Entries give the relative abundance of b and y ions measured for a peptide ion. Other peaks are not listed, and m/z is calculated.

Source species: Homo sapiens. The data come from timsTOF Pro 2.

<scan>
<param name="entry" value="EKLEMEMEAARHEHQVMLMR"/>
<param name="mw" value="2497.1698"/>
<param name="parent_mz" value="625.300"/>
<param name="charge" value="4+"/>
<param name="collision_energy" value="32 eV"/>
<mz_values>550.284 999.960 668.840 446.201 739.877 389.209 914.470 371.229 934.440 869.919 457.739 649.352 419.243 1584.714 777.411 804.398 1064.481 1180.571</mz_values>
<intensity_values>1.000 0.724 0.609 0.600 0.590 0.533 0.505 0.476 0.467 0.428 0.343 0.343 0.257 0.219 0.095 0.095 0.095 0.095</intensity_values>
<assignment>"y4" "y16²⁺" "y10²⁺" "b7²⁺" "y12²⁺" "y6²⁺" "y7" "b3" "y15²⁺" "y14²⁺" "y7²⁺" "y5" "y3" "b13" "y6" "y13²⁺" "y17²⁺" "y9"</assignment>
</scan>

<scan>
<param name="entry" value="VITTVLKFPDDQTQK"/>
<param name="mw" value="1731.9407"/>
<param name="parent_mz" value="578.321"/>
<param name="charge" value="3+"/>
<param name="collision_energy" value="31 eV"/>
<mz_values>831.384 553.777 710.378 734.332 1219.632 415.255 504.278 610.320 978.453 760.901 619.305 376.219 817.443 1106.548</mz_values>
<intensity_values>1.000 0.984 0.952 0.889 0.841 0.667 0.667 0.667 0.667 0.413 0.317 0.206 0.190 0.175</intensity_values>
<assignment>"y7" "y9²⁺" "y12²⁺" "y6" "y10" "b4" "y4" "y10²⁺" "y8" "y13²⁺" "y5" "y3" "y14²⁺" "y9"</assignment>
</scan>

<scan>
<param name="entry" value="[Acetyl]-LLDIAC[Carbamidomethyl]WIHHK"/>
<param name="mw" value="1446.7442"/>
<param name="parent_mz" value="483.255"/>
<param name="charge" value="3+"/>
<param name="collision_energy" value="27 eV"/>
<mz_values>284.172 590.290 534.315 720.394 440.716 532.777 951.462 476.235</mz_values>
<intensity_values>1.000 0.858 0.500 0.403 0.351 0.291 0.246 0.164</intensity_values>
<assignment>"y2" "y9²⁺" "y4" "y5" "y6²⁺" "y8²⁺" "y7" "y7²⁺"</assignment>
</scan>

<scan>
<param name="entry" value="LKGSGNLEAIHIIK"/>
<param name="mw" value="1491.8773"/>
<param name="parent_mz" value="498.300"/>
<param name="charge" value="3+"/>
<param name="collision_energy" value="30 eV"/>
<mz_values>347.734 670.388 870.468 694.461 373.281 510.340 823.504 279.156 443.261 626.356 1251.706 936.588 1120.611 557.304 623.424 799.431</mz_values>
<intensity_values>1.000 0.918 0.918 0.740 0.685 0.685 0.507 0.466 0.343 0.343 0.343 0.329 0.315 0.301 0.288 0.288</intensity_values>
<assignment>"y6²⁺" "b7" "b9" "y6" "y3" "y4" "y7" "b6²⁺" "b5" "y12²⁺" "y12" "y8" "b11" "b6" "y5" "b8"</assignment>
</scan>

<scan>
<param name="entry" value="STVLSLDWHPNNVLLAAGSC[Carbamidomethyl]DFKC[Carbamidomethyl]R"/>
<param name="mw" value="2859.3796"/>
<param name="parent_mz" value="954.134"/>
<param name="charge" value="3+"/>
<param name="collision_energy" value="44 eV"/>
<mz_values>463.245 1073.010 1171.498 486.705 911.440 979.970 682.833 363.174 1230.581 550.734 725.340 732.367 885.371 1287.123 862.914 1100.461 972.403 443.189 401.239 788.910 1284.582 1364.659 1397.666 1029.424 288.155 515.216 488.271 586.253 610.313 716.383 988.515 1187.065</mz_values>
<intensity_values>1.000 0.900 0.886 0.872 0.843 0.814 0.771 0.628 0.628 0.614 0.600 0.600 0.586 0.571 0.557 0.471 0.386 0.371 0.357 0.357 0.357 0.329 0.329 0.314 0.214 0.200 0.157 0.143 0.143 0.143 0.143 0.143</intensity_values>
<assignment>"y3" "y18²⁺" "y10" "y7²⁺" "y16²⁺" "y17²⁺" "b12²⁺" "y5²⁺" "y21²⁺" "y9²⁺" "y5" "b13²⁺" "y6" "y22²⁺" "y15²⁺" "y9" "y7" "y6²⁺" "b4" "b14²⁺" "y11" "b12" "y12" "y8" "b3" "y8²⁺" "b5" "y10²⁺" "y4" "b7" "b19²⁺" "y20²⁺"</assignment>
</scan>

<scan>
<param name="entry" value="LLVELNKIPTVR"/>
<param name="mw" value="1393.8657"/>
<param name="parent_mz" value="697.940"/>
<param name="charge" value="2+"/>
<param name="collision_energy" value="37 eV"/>
<mz_values>472.288 455.286 227.175 585.372 940.594</mz_values>
<intensity_values>1.000 0.967 0.867 0.850 0.433</intensity_values>
<assignment>"y4" "b4" "b2" "y5" "y8"</assignment>
</scan>

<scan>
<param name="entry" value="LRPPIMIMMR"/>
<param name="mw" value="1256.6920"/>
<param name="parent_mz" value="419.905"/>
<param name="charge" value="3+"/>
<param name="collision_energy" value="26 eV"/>
<mz_values>550.284 577.382 232.653 306.159 681.324 437.200 270.192 708.423 367.245 794.409 572.811</mz_values>
<intensity_values>1.000 0.899 0.689 0.605 0.571 0.471 0.412 0.269 0.177 0.109 0.084</intensity_values>
<assignment>"y4" "b5" "b4²⁺" "y2" "y5" "y3" "b2" "b6" "b3" "y6" "y9²⁺"</assignment>
</scan>

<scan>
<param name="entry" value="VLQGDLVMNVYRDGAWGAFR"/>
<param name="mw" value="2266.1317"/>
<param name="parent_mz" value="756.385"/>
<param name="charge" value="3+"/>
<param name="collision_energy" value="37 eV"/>
<mz_values>963.968 771.867 1027.997 341.218 636.325 764.384 821.401 450.246 599.791 877.943 513.267 707.362 649.325 626.351 706.347 322.187 1084.539 935.457</mz_values>
<intensity_values>1.000 0.837 0.512 0.488 0.439 0.398 0.374 0.366 0.358 0.358 0.309 0.260 0.252 0.236 0.219 0.179 0.171 0.163</intensity_values>
<assignment>"y17²⁺" "y13²⁺" "y18²⁺" "b3" "y5" "y7" "y14²⁺" "y4" "y10²⁺" "y15²⁺" "b5" "y6" "y11²⁺" "b6" "y12²⁺" "y2" "y19²⁺" "y16²⁺"</assignment>
</scan>

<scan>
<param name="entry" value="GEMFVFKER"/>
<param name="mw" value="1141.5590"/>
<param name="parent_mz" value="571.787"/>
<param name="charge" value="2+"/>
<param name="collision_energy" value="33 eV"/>
<mz_values>678.393 825.462 579.325 187.071 304.162 564.249 432.257 465.180 318.112 956.502</mz_values>
<intensity_values>1.000 0.774 0.668 0.281 0.226 0.213 0.187 0.166 0.157 0.098</intensity_values>
<assignment>"y5" "y6" "y4" "b2" "y2" "b5" "y3" "b4" "b3" "y7"</assignment>
</scan>